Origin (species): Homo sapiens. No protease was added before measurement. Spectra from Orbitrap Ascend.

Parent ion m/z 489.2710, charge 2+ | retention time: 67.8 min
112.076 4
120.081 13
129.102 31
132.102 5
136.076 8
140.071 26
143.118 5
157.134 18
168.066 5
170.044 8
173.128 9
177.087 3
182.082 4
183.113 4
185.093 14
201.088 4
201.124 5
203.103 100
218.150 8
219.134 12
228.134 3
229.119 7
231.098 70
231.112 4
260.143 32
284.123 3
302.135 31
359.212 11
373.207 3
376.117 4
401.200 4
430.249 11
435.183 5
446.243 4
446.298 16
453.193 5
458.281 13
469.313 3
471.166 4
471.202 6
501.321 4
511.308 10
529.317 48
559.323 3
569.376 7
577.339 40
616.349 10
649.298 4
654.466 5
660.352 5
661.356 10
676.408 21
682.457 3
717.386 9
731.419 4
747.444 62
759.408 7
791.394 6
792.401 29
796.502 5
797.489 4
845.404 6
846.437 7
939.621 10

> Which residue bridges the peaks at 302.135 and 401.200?
The interval measures 99.065 and matches valine (V), residue mass 99.068.

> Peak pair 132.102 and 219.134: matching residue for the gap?
That is a gap of 87.032, so it matches serine (S) (residue mass 87.032).

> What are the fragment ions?
y_1	132.10
y_2	219.13
y_4	446.30
y_5	577.34
y_6	676.41
y_7	747.44
b_2	231.10
b_3	302.14
b_4	401.20
b_7	759.41
b_8	846.44
y_2-H2O	201.12
y_5-H2O	559.32
b_3-H2O	284.12
a_2	203.10
a_4	373.21
int(EA)	201.09
int(MK)	260.14
int(VMK)	359.21
int(AVMK)	430.25
int(MKVS)	446.24
int(VMKV)	458.28

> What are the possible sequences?
TEAVMKVSI 99%

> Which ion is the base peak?
What appears at m/z 203.103 is a_2, namely the first 2 residues (TE), charge 1+, minus CO.